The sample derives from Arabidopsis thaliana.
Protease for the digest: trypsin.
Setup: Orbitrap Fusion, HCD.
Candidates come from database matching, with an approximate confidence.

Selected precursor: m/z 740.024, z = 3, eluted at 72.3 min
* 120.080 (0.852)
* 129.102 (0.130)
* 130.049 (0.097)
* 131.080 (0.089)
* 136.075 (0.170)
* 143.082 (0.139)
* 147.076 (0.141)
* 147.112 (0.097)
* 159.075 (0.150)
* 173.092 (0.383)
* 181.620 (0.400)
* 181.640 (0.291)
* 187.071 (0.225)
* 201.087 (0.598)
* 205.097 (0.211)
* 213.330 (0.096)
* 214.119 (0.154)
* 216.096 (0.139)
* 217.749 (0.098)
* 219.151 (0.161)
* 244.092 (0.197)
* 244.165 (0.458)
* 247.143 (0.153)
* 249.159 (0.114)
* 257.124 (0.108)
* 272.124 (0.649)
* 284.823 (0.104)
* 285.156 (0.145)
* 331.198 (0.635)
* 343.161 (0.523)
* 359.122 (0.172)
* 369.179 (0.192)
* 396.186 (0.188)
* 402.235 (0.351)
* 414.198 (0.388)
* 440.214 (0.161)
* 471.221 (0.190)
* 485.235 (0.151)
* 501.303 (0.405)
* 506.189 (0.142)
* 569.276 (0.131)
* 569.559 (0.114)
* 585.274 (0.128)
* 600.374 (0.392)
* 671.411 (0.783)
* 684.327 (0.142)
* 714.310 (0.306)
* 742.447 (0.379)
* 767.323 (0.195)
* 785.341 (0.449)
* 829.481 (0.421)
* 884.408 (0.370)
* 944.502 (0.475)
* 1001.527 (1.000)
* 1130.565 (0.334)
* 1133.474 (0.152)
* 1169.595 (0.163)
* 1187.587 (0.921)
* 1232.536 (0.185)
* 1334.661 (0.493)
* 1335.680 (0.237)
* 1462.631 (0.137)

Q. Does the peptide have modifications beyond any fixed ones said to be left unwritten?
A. No, there is none to report.

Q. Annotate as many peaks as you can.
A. 147.112 [y1 +K], 244.165 [y2 +P], 331.198 [y3 +S], 402.235 [y4 +A], 501.303 [y5 +V], 600.374 [y6 +V], 671.411 [y7 +A], 742.447 [y8 +A], 829.481 [y9 +S], 944.502 [y10 +D], 1001.527 [y11 +G], 1130.565 [y12 +E], 1187.587 [y13 +G], 1334.661 [y14 +F], 201.087 [b2 +AE], 272.124 [b3 +A], 343.161 [b4 +A], 414.198 [b5 +A], 485.235 [b6 +A], 714.310 [b9 +GDG], 785.341 [b10 +A], 884.408 [b11 +V], 129.102 [y1-H2O], 396.186 [b5-H2O], 173.092 [a2], 131.080 [int(SA-CO)], 143.082 [int(AA)], 159.075 [int(SA)], 187.071 [int(GE)], 205.097 [int(FG)], 214.119 [int(AAA)], 219.151 [int(VF-CO)], 244.092 [int(AGD)], 247.143 [int(VF)], 285.156 [int(AAAA)], 359.122 [int(GEGD)], 120.080 [imm(F)]

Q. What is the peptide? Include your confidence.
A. AEAAAAGDGAVFGEGDSAAVVASPK (99%)

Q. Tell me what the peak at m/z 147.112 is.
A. m/z 147.112 represents y1, namely the last residue (K), charge 1+.

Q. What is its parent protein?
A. ADP,ATP carrier protein 1, chloroplastic (AATP1, Q39002), residues 80 to 104; number of other genes with the same peptide: 2.

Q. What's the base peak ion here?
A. m/z 1001.527 is y11: the last 11 residues (GDSAAVVASPK), charge 1+.

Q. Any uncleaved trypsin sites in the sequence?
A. There are none.